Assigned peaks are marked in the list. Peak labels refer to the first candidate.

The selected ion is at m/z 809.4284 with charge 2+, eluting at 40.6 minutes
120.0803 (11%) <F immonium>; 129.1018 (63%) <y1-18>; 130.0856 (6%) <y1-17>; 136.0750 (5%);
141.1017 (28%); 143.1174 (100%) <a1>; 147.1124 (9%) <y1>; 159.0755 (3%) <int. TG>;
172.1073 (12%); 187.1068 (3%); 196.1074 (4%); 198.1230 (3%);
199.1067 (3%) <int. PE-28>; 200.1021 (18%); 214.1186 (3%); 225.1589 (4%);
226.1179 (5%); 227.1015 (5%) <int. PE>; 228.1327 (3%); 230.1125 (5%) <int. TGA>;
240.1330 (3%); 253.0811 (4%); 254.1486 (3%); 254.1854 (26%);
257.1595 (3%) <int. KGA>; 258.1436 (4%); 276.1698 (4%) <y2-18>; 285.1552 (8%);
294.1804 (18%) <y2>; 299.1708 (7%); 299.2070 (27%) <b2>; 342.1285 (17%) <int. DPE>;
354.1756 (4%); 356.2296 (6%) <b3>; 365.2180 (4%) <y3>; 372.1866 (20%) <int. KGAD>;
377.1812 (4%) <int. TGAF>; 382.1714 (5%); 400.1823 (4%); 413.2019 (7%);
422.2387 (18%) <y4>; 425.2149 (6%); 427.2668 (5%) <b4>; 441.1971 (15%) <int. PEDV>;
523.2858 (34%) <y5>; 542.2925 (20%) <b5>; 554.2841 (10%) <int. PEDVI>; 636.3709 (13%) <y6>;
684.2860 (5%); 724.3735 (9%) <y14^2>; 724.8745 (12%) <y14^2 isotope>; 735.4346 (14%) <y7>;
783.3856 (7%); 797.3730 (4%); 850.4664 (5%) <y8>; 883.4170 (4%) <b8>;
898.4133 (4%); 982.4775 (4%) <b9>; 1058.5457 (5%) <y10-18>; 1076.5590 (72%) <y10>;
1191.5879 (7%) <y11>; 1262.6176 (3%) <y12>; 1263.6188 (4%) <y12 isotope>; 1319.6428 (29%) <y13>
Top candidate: [+57.0215]-LKGADPEDVITGAFK
Posterior probability: 0.90
PTMs: carbamidomethylation on the N-terminus
Calculated monoisotopic mass: 1616.8410 Da
Share of listed intensity explained: 76%
Bonds covered: 13 of 14
Observed mass: 1616.842 Da
Order not shown by the fragments: P6-E7

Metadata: Proteolysis was carried out with trypsin. The method of fragmentation was HCD.